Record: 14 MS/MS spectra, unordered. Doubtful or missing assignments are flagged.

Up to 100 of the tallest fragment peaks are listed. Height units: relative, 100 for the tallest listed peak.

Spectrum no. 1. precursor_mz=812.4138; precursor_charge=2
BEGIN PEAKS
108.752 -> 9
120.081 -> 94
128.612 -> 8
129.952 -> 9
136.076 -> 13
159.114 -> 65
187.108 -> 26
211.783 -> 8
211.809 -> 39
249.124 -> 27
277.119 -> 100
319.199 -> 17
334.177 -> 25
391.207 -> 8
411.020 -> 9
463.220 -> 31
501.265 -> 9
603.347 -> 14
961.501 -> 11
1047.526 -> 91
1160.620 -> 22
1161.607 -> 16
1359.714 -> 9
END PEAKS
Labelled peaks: 319.199 y3 +ATK, 603.347 y6 +NGL, 1047.526 y10, 1160.620 y11 +I, 187.108 b2 +SV, 334.177 b3 +F, 463.220 b4 +E, 159.114 a2, 249.124 internal FE-28, 277.119 internal FE, 120.081 immonium F
Best match: SVFEISDEINGLATK as its M+1 isotope
Reliability: probable, 90%
Also possible: none

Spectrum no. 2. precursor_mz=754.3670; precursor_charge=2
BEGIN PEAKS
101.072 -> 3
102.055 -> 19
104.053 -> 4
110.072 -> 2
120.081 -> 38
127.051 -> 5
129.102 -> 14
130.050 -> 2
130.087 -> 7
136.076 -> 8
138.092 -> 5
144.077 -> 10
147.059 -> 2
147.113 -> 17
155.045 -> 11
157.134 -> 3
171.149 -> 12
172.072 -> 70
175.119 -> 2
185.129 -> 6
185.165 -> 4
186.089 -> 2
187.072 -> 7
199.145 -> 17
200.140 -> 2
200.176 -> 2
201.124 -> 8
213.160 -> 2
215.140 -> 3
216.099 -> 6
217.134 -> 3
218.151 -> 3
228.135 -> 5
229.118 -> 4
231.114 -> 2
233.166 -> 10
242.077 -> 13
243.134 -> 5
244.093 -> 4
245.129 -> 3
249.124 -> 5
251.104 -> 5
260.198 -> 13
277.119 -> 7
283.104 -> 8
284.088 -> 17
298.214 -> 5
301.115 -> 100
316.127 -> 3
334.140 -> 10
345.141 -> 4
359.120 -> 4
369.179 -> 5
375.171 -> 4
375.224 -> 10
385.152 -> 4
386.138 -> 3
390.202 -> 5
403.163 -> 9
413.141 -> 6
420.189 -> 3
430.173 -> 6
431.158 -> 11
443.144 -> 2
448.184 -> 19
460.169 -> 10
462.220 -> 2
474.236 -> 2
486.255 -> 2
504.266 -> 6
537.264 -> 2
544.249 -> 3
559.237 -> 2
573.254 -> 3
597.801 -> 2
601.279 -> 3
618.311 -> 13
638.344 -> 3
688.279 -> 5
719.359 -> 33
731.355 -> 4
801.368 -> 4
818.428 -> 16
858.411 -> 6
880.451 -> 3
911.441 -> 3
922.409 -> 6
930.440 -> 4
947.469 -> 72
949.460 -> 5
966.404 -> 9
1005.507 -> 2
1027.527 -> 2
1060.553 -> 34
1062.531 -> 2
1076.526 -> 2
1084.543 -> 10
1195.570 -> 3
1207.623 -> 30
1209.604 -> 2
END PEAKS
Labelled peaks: none
Best match: not identified

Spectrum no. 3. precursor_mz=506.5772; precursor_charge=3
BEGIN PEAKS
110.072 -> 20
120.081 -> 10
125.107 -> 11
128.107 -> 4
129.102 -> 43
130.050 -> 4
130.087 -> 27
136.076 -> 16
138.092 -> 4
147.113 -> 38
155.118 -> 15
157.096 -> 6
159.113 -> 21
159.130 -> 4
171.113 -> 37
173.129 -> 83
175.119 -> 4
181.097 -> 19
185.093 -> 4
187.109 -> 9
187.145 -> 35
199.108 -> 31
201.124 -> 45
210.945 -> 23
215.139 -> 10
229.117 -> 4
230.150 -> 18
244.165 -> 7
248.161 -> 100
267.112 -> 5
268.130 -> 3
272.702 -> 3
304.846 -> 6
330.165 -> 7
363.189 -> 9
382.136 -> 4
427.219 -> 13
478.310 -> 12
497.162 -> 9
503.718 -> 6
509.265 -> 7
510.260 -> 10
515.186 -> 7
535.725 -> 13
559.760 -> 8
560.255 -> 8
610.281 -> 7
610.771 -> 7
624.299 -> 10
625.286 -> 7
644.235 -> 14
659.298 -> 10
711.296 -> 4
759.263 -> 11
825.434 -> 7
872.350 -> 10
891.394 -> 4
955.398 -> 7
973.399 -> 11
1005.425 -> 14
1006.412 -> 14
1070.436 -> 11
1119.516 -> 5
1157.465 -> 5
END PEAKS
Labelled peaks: 147.113 y1 +K, 248.161 y2 +T, 363.189 y3 +N[+0.9840], 510.260 y4 +F, 625.286 y5 +D, 891.394 y7 +EH, 1006.412 y8 +D, 503.718 y8^2, 1119.516 y9 +I, 560.255 y9^2, 610.771 y10^2 +T, 659.298 y11^2 +P, 201.124 b2 +LS, 129.102 y1-18, 130.087 y1-17, 230.150 y2-18, 173.129 a2, 157.096 internal SP-28, 171.113 internal PT-28, 181.097 internal PT-18, 185.093 internal SP, 187.145 internal TI-28, 199.108 internal PT, 215.139 internal TI, 229.117 internal ID, 267.112 internal EH, 330.165 internal TID, 382.136 internal DEH, 427.219 internal PTID, 497.162 internal DEHD, 110.072 immonium H, 120.081 immonium F
Best match: LSPTIDEHDFN[+0.9840]TK
Reliability: secure, 99%
Also possible: none

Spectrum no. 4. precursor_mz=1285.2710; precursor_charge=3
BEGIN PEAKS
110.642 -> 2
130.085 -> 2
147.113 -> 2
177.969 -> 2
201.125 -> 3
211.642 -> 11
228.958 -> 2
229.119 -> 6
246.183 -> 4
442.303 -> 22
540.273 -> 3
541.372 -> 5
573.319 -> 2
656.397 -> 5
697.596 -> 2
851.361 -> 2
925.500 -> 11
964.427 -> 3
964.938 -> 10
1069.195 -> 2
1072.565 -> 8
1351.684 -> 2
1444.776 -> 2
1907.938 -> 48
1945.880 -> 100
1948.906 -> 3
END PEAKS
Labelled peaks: 147.113 y1 +K, 246.183 y2 +V, 442.303 y4 +PV, 541.372 y5 +V, 656.397 y6 +D, 925.500 y9 +PGD, 1072.565 y10 +F, 1907.938 y17, 130.085 y1-17, 201.125 internal LS, 229.119 internal VE
Best match: MVDDEELLELVEM[+15.9949]EVRDLLSEYDFPGDDVPVVK
Reliability: uncertain, 45%
Also possible: M[+15.9949]VDDEELLELVEMEVRDLLSEYDFPGDDVPVVK (uncertain, 45%)

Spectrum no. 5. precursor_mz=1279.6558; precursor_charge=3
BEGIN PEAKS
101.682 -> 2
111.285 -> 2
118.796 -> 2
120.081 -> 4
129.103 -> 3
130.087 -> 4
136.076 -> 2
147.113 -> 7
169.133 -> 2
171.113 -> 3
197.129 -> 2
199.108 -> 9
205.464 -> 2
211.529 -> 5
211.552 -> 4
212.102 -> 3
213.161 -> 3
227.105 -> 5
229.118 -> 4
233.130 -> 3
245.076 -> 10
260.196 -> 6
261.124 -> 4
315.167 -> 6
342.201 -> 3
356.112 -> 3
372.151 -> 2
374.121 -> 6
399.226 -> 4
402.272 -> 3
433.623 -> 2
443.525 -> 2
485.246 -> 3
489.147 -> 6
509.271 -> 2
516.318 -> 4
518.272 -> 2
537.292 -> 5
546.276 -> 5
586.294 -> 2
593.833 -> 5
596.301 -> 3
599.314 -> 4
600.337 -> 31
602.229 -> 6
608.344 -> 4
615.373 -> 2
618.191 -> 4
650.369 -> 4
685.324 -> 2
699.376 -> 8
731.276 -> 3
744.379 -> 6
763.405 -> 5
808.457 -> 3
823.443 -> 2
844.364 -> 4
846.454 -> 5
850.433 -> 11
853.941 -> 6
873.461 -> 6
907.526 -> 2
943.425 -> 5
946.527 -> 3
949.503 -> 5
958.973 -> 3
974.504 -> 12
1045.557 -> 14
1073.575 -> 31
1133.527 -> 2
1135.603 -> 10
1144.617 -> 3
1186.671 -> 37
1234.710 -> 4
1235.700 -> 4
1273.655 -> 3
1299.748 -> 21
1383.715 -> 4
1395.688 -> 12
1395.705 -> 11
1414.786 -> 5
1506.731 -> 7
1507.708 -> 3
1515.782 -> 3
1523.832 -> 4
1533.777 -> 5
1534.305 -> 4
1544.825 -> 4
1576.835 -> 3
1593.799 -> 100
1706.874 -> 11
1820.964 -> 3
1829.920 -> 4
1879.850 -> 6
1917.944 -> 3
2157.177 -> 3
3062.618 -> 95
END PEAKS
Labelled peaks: 147.113 y1 +K, 600.337 y5, 763.405 y6 +Y, 850.433 y7 +S, 949.503 y8 +V, 1395.688 y11 +PYW, 1593.799 y13 +PT, 1706.874 y14 +I, 853.941 y14^2, 485.246 b4, 586.294 b5 +T, 699.376 b6 +L, 846.454 b7 +F, 974.504 b8 +Q, 1073.575 b9 +V, 537.292 b9^2, 1186.671 b10 +I, 593.833 b10^2, 1299.748 b11 +L, 650.369 b11^2, 1414.786 b12 +D, 958.973 b16^2, 129.103 y1-18, 130.087 y1-17, 171.113 internal PT-28, 199.108 internal PT, 213.161 internal VI, 227.105 internal PE, 229.118 internal LD, 233.130 internal PY-28, 245.076 internal DE, 261.124 internal PY, 342.201 internal ILD, 374.121 internal DEE, 489.147 internal DEED, 120.081 immonium F, 136.076 immonium Y
Best match: HALYTLFQVILDEEDEVIIPTPYWVSYPEQVK as its M+2 isotope
Reliability: secure, 99%
Also possible: none

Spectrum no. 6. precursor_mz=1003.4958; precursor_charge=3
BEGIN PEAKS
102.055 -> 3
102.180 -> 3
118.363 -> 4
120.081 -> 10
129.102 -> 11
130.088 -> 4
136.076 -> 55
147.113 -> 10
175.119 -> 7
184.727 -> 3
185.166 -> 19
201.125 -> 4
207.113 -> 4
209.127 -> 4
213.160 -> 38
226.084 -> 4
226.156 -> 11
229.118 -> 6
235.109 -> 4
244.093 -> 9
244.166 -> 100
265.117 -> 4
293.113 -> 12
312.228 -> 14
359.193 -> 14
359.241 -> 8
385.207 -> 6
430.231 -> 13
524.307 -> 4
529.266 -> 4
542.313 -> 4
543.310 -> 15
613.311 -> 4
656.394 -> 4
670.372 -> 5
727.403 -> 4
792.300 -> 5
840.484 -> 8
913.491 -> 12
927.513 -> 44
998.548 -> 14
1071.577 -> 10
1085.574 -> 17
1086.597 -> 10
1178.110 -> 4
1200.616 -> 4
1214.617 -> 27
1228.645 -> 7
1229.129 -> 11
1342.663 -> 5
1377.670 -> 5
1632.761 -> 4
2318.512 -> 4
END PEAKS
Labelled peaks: 147.113 y1 +K, 244.166 y2 +P, 359.193 y3 +D, 430.231 y4 +A, 543.310 y5 +I, 656.394 y6 +I, 927.513 y9 +GAE[+14.0157], 998.548 y10 +A, 1085.574 y11 +S, 1214.617 y12 +E, 1377.670 y13 +Y, 213.160 b2 +VL, 312.228 b3 +V, 542.313 b5 +ET, 670.372 b7 +GA, 727.403 b8 +G, 840.484 b9 +L, 129.102 y1-18, 130.088 y1-17, 226.156 y2-18, 524.307 b5-18, 185.166 a2, 201.125 internal VE-28, 207.113 internal AY-28, 226.084 internal EN-18, 229.118 internal VE, 235.109 internal AY, 244.093 internal EN, 265.117 internal YE-28, 293.113 internal YE, 385.207 internal GAE[+14.0157]I, 102.055 immonium E, 120.081 immonium F, 136.076 immonium Y
Best match: VLVETGAGLGSGFENEAYESAGAE[+14.0157]IIADPK
Reliability: probable, 85%
Also possible: something else (outside chance, 15%)

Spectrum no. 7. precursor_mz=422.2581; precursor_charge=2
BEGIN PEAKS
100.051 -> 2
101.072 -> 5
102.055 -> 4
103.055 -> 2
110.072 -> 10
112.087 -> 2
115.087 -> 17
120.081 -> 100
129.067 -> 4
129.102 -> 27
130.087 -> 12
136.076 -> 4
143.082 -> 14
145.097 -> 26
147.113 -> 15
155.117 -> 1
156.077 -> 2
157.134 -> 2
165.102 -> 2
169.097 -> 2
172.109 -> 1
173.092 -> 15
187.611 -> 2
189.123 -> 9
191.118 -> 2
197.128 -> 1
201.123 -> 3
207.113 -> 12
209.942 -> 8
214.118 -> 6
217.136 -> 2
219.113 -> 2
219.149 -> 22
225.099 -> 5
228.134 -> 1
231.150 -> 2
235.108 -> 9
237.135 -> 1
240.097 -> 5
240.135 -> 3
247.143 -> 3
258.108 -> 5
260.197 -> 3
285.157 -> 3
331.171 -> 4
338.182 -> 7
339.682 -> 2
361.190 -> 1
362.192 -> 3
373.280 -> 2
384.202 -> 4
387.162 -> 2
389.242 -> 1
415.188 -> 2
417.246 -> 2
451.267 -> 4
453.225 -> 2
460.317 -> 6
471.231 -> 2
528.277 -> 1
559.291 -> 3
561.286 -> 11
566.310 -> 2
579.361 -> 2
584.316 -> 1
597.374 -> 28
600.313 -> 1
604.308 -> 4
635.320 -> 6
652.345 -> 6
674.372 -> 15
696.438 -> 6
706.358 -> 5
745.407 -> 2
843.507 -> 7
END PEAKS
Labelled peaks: 147.113 y1 +K, 260.197 y2 +L, 373.280 y3 +L, 460.317 y4 +S, 597.374 y5 +H, 696.438 y6 +V, 247.143 b2 +FV, 384.202 b3 +H, 471.231 b4 +S, 584.316 b5 +L, 129.102 y1-18, 130.087 y1-17, 579.361 y5-18, 453.225 b4-18, 566.310 b5-18, 219.149 a2, 843.507 precursor, 201.123 internal SL, 225.099 internal HS, 237.135 internal VH, 338.182 internal HSL, 451.267 internal HSLL, 110.072 immonium H, 120.081 immonium F
Best match: FVHSLLK
Reliability: secure, 99%
Also possible: none

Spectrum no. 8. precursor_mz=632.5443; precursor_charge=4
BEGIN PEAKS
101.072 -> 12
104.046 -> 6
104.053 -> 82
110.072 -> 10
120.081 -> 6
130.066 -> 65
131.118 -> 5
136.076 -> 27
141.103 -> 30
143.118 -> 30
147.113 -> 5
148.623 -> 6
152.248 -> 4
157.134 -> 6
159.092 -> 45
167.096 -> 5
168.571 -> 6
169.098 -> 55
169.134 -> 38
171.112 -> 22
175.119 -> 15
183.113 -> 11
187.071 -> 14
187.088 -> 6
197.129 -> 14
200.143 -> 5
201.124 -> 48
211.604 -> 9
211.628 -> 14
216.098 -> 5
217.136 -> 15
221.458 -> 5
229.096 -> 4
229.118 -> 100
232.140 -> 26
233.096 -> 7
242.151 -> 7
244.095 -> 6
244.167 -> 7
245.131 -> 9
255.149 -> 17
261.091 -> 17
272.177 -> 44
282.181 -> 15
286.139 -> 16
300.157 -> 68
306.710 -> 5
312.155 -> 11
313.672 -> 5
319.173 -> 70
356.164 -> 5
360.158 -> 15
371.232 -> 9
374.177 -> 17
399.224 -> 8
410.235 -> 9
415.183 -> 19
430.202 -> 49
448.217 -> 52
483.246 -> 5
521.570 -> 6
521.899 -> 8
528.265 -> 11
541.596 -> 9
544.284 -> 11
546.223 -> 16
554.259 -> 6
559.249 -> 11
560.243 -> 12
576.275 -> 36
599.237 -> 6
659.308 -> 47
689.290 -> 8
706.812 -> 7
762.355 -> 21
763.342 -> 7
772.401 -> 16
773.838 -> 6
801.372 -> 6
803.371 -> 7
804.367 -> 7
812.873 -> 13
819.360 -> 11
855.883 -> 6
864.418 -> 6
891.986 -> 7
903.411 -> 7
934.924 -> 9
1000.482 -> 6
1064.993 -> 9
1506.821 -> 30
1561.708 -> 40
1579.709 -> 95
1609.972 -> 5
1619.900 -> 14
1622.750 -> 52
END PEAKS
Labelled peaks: 175.119 y1 +R, 232.140 y2 +G, 319.173 y3 +S, 448.217 y4 +E, 576.275 y5 +Q, 762.355 y6 +W, 812.873 y14^2, 934.924 y16^2 +LM, 229.118 b2 +ID, 300.157 b3 +A, 399.224 b4 +V, 528.265 b5 +E, 659.308 b6 +M, 772.401 b7 +L, 1000.482 b9 +MP, 430.202 y4-18, 216.098 y4-17^2, 559.249 y5-17, 804.367 y14-17^2, 201.124 a2, 371.232 a4, 141.103 internal PA-28, 143.118 internal AV-28, 169.098 internal PA, 171.112 internal AV, 187.071 internal DA, 217.136 internal ML-28, 233.096 internal EM-28, 242.151 internal LQ, 245.131 internal ML, 261.091 internal EM, 282.181 internal PAL, 286.139 internal DAV, 356.164 internal EML-18, 360.158 internal VEM, 374.177 internal EML, 415.183 internal DAVE, 101.072 immonium Q, 104.053 immonium M, 159.092 immonium W
Best match: IDAVEMLMPALQQAETWQESGR plus an aluminium ion in place of three protons (+23.958 Da), site not determined
Reliability: probable, 90%
Also possible: none

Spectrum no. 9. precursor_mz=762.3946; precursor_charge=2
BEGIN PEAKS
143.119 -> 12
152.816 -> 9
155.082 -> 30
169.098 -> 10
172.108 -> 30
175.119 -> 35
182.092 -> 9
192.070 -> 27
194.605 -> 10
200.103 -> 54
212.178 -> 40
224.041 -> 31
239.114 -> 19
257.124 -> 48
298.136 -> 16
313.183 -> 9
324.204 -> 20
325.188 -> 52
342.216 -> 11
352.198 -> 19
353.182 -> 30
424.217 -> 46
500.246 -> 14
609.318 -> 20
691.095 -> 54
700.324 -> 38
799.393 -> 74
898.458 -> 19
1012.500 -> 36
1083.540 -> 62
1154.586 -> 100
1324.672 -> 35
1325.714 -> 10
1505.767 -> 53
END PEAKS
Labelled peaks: 175.119 y1 +R, 500.246 y4 +IN[-17.0265]D, 700.324 y6 +AE, 799.393 y7 +V, 898.458 y8 +V, 1012.500 y9 +N, 1083.540 y10 +A, 1154.586 y11 +A, 1324.672 y13 +GI, 200.103 b2 +QA, 257.124 b3 +G, 182.092 b2-18, 239.114 b3-18, 352.198 b4-18, 353.182 b4-17, 424.217 b5-17, 172.108 a2
Best match: QAGIAANVVAEIN[-17.0265]DR
Reliability: favoured, 70%
Also possible: something else (outside chance, 30%)

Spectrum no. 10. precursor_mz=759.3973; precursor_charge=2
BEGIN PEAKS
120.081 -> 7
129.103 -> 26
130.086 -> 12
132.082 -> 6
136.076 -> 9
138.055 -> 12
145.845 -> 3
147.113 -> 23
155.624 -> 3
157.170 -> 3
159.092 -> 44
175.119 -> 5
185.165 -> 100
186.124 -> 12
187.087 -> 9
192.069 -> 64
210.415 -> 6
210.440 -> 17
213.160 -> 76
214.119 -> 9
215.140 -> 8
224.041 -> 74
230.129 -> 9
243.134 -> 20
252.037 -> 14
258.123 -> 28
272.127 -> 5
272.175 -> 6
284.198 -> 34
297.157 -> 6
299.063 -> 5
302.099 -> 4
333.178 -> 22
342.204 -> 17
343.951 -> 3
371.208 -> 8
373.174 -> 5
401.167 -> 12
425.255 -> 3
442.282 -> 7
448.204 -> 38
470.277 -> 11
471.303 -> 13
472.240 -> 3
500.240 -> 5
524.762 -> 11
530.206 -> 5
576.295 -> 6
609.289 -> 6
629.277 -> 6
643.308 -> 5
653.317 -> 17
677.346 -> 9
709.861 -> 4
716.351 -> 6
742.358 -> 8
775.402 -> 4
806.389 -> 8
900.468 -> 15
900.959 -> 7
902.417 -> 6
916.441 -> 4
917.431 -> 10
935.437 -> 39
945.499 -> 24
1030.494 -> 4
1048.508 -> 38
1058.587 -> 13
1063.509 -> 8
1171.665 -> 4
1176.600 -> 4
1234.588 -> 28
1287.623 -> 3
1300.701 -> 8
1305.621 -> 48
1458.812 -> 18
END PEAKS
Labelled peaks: 147.113 y1 +K, 333.178 y3 +GE, 448.204 y4 +N[+0.9840], 576.295 y5 +K, 677.346 y6 +T, 806.389 y7 +E, 935.437 y8 +E, 1048.508 y9 +L, 524.762 y9^2, 1234.588 y10 +W, 1305.621 y11 +A, 653.317 y11^2, 709.861 y12^2 +I, 213.160 b2 +VI, 284.198 b3 +A, 470.277 b4 +W, 129.103 y1-18, 130.086 y1-17, 917.431 y8-18, 1030.494 y9-18, 609.289 y10-17^2, 1287.623 y11-18, 185.165 a2, 442.282 a4, 215.140 internal LE-28, 230.129 internal AW-28, 243.134 internal LE, 258.123 internal AW, 302.099 internal N[+0.9840]GE, 371.208 internal IAW, 159.092 immonium W
Best match: VIAWLEETKN[+0.9840]GEK
Reliability: secure, 99%
Also possible: none

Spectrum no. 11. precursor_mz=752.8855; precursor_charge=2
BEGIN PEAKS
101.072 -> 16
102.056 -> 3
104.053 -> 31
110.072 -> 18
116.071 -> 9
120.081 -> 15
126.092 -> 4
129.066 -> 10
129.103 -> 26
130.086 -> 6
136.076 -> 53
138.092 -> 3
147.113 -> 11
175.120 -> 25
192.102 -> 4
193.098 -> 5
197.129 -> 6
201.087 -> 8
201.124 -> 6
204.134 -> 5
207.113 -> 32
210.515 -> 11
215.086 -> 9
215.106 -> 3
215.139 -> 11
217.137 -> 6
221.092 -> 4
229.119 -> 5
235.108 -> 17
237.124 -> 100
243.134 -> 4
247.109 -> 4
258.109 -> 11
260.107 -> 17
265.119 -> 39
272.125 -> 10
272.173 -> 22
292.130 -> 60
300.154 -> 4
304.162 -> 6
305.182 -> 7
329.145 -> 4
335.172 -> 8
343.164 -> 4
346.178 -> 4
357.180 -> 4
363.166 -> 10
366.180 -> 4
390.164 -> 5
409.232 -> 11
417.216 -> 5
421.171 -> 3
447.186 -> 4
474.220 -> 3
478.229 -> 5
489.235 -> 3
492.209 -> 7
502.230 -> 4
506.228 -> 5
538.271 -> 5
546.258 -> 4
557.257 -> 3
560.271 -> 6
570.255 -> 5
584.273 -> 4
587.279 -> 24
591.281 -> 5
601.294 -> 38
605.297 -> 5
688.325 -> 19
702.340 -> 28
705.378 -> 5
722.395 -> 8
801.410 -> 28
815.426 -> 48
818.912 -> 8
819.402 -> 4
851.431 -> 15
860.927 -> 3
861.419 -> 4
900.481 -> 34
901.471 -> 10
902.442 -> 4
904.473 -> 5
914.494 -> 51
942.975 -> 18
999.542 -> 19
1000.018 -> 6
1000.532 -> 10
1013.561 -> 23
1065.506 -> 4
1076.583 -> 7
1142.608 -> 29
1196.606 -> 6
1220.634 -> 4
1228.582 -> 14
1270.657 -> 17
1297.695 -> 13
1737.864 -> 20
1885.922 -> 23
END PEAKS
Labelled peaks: 175.120 y1 +R, 304.162 y2 +E, 601.294 y5 +PGE[+14.0157], 702.340 y6 +T, 815.426 y7 +L, 914.494 y8 +V, 1013.561 y9 +V, 1142.608 y10 +E, 1270.657 y12 +GA, 235.108 b2 +AY, 292.130 b3 +G, 363.166 b4 +A, 492.209 b5 +E, 591.281 b6 +V, 904.473 b9 +VLT, 584.273 y5-17, 1196.606 y11-17, 207.113 a2, 335.172 a4, 258.109 internal GAE, 300.154 internal AEV, 421.171 internal YGAE, 102.056 immonium E, 136.076 immonium Y
Best match: AYGAEVVLTPGE[+14.0157]ER
Reliability: favoured, 80%
Also possible: something else (outside chance, 20%)

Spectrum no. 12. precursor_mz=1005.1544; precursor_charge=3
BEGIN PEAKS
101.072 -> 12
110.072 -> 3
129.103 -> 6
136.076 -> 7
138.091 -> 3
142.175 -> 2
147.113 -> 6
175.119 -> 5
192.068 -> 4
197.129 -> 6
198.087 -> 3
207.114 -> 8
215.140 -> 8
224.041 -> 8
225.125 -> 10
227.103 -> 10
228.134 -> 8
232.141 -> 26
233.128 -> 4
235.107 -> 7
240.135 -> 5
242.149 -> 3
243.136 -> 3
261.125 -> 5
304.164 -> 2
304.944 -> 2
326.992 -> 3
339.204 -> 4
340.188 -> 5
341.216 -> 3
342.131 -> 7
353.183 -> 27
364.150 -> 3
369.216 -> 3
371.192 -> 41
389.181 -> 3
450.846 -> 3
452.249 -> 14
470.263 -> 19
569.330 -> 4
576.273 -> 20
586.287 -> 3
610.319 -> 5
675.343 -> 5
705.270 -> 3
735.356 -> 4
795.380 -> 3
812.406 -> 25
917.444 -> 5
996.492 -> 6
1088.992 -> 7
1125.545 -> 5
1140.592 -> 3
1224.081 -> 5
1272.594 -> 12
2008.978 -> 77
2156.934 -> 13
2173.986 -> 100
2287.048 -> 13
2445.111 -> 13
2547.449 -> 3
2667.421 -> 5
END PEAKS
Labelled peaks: none
Best match: not identified

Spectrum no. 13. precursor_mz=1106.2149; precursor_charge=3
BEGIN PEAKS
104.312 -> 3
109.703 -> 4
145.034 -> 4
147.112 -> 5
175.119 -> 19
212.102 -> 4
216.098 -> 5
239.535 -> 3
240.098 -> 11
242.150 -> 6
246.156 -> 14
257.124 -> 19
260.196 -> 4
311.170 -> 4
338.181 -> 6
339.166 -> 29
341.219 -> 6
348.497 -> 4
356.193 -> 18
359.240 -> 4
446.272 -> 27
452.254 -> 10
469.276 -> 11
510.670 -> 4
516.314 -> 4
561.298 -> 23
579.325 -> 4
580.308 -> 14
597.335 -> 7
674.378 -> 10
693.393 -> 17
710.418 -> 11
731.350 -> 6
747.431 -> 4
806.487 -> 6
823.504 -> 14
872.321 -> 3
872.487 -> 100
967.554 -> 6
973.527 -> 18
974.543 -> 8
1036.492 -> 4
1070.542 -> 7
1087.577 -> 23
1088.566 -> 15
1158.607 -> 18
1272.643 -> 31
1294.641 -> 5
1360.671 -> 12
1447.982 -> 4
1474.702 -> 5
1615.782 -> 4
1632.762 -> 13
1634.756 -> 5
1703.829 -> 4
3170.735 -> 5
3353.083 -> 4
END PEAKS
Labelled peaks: 175.119 y1 +R, 246.156 y2 +A, 359.240 y3 +L, 446.272 y4 +S, 561.298 y5 +D, 674.378 y6 +L, 872.487 y8 +PT, 973.527 y9 +T, 1087.577 y10 +N, 1158.607 y11 +A, 1360.671 y13 +SN[+0.9840], 1474.702 y14 +N, 1703.829 y17 +AGT, 257.124 b2 +QQ, 356.193 b3 +V, 469.276 b4 +L, 597.335 b5 +Q, 710.418 b6 +L, 823.504 b7 +L, 967.554 b9 +GS, 1070.542 y10-17, 240.098 b2-17, 338.181 b3-18, 339.166 b3-17, 452.254 b4-17, 579.325 b5-18, 580.308 b5-17, 693.393 b6-17, 216.098 internal TN, 242.150 internal LQ, 341.219 internal QVL
Best match: QQVLQLLGSNETGSSAAGTNSN[+0.9840]ANTPTLDSLAR
Reliability: favoured, 70%
Also possible: QQVLQLLGSNETGSSAAGTN[+0.9840]SNANTPTLDSLAR (outside chance, 15%); something else (outside chance, 15%)

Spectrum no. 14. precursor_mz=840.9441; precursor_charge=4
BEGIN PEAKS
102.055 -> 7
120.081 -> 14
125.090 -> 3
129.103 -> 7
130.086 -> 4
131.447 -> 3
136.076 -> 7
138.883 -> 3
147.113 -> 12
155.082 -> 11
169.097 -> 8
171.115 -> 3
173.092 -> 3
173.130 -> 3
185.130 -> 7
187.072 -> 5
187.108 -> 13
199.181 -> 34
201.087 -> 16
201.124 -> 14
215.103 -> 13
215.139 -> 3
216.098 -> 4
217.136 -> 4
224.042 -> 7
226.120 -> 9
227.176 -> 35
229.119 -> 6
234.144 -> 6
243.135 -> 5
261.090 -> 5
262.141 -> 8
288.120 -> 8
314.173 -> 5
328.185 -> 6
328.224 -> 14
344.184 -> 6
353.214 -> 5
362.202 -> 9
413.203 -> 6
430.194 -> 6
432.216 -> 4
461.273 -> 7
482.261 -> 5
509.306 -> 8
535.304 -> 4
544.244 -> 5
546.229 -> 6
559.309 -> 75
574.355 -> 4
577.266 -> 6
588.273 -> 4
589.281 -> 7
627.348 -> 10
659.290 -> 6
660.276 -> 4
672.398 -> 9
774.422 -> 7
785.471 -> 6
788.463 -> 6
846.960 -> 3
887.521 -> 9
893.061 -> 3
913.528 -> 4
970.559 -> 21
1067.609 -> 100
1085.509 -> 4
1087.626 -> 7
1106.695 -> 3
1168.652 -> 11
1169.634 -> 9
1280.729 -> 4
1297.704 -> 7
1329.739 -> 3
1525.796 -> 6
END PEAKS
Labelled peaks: 147.113 y1 +K, 262.141 y2 +D, 559.309 y5 +PSI, 672.398 y6 +L, 785.471 y7 +L, 913.528 y9 +AG, 970.559 y10 +G, 1067.609 y11 +P, 1168.652 y12 +T, 1297.704 y13 +E, 1525.796 y15 +DL, 227.176 b2 +II, 328.224 b3 +T, 627.348 b6 +PAM, 774.422 b7 +F, 129.103 y1-18, 130.086 y1-17, 328.185 y6-17^2, 199.181 a2, 155.082 internal PG, 169.097 internal PA, 171.115 internal GL, 173.092 internal AT, 173.130 internal SI-28, 185.130 internal AI, 187.072 internal AD, 187.108 internal VD-28, 201.087 internal AE, 201.124 internal SI, 215.103 internal VD, 215.139 internal IT, 226.120 internal PGA, 229.119 internal DL, 243.135 internal LE, 288.120 internal TAD, 314.173 internal IAE, 344.184 internal LET, 413.203 internal PSID, 509.306 internal PGAGLL, 589.281 internal PAMFAA, 102.055 immonium E, 120.081 immonium F
Best match: IITPAMFAATADAIAEM[+15.9949]VDLETPGAGLLPSIDK as its M+2 isotope
Reliability: probable, 85%
Also possible: something else (outside chance, 15%)

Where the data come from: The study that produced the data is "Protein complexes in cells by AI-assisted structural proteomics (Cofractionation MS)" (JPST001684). The sample was prepared from Bacillus subtilis subsp. subtilis str. 168. The proteins underwent trypsin digestion. Recorded on Q Exactive.